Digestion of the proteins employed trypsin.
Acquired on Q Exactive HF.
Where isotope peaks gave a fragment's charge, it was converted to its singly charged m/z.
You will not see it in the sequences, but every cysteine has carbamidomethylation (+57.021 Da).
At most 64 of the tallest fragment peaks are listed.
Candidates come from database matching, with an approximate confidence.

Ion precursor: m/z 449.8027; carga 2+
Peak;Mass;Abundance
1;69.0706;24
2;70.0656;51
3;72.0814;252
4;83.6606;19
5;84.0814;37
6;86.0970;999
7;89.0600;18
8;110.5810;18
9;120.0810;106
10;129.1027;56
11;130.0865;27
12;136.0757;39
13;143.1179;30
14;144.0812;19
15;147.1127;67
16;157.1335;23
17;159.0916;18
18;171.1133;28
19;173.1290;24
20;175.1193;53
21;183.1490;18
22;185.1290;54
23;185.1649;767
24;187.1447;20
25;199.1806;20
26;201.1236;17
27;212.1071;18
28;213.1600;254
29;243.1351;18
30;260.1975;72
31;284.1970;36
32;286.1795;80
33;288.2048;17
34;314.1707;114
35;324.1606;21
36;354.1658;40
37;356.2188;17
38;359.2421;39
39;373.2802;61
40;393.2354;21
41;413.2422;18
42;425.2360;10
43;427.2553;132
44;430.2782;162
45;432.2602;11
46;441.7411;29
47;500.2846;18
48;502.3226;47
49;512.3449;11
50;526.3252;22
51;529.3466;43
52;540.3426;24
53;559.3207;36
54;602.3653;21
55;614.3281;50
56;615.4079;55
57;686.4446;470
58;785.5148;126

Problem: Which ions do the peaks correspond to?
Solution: y(1) +K = 147.1127; y(2) +L = 260.1975; y(3) +L = 373.2802; y(4) +E = 502.3226; y(5) +L = 615.4079; y(6) +A = 686.4446; y(7) +V = 785.5148; b(2) +IV = 213.1600; b(3) +A = 284.1970; b(5) +LE = 526.3252; y(1)-H2O = 129.1027; y(1)-NH3 = 130.0865; a(2) = 185.1649; VA-CO internal = 143.1179; AL-CO internal = 157.1335; VA internal = 171.1133; AL internal = 185.1290; LE internal = 243.1351; ALE internal = 314.1707; LEL internal = 356.2188; VALE internal = 413.2422; ALEL internal = 427.2553; imm(V) = 72.0814; imm(K-NH3) = 84.0814; imm(L/I) = 86.0970

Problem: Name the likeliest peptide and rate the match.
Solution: IVALELLK (0.99)

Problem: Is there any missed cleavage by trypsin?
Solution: The peptide contains none.